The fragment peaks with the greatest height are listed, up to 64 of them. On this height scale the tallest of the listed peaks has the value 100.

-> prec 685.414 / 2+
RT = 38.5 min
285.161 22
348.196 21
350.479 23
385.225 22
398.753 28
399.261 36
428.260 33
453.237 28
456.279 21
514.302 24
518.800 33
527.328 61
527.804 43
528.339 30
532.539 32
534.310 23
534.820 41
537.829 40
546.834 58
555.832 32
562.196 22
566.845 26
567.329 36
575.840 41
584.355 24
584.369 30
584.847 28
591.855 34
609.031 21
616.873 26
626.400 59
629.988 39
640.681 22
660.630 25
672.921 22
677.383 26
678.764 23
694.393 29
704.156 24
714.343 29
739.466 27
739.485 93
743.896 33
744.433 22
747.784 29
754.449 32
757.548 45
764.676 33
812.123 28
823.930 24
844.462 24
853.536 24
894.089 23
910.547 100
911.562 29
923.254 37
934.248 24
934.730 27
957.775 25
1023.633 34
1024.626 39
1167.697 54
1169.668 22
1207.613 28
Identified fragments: 398.75 is b_8++ | 527.33 is b_5 | 546.83 is b_12-H2O++ | 555.83 is b_12++ | 575.84 is b_13-NH3++ | 584.36 is b_13++ | 626.40 is b_6 | 739.49 is b_7 | 744.43 is y_9 | 853.54 is b_9 | 910.55 is b_10 | 1023.63 is b_11 | 1167.70 is b_13
Proposed peptides:
* GRTVIVLGGGISGLA (0.99)
Mods: none | Monoisotopic mass: 1368.8089 Da | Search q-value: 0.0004 | Observed mass: 1368.813 Da | Order taken from the database: G1-I5, L14-A15

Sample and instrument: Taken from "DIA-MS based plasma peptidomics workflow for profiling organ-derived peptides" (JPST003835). This one is from Mus musculus. Sample conditions: material: liver; extract: endogenous peptide extract. The peptides were not produced by a protease digestion step. Spectra were acquired on timsTOF HT.